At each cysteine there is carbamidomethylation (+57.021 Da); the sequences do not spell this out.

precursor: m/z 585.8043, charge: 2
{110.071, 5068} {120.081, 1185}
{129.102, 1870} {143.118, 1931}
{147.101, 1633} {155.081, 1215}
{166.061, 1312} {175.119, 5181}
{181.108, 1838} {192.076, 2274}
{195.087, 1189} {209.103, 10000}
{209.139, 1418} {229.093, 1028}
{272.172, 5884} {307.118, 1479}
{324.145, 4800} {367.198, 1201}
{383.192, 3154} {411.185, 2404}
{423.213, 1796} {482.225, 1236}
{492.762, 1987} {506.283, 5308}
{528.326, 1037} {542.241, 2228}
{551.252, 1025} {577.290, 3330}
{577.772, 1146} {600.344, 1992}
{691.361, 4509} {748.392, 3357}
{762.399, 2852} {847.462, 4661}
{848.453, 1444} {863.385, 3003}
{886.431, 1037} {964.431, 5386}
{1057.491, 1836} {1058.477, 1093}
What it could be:
1. WHVQSSVATR: probable
PTMs: none
Chemical formula: C51H79N17O15
Error: -0.1 ppm
Share of listed intensity explained: 28%
Bond coverage: 4 of 9
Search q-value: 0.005
Protein match: Arf (CHLRE_12g487850v5, A8ILA3)
Taxon: Chlamydomonas reinhardtii
Neutral mass: 1169.594 Da
Ions assigned: 175.119 is y1, 110.071 is imm. H, 324.145 is b2, 847.462 is y8, 748.392 is y7, 577.290 is prec-NH3^2+, 492.762 is y9^2+, 423.213 is b3

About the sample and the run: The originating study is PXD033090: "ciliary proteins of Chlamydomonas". The biological source of the sample is Chlamydomonas reinhardtii. Conditions of this sample: strain: 21gr (CC-1690, mt+); genotype: wild type; material: cilia. Digestion of the proteins employed trypsin. Spectra were recorded on Q Exactive HF using HCD fragmentation.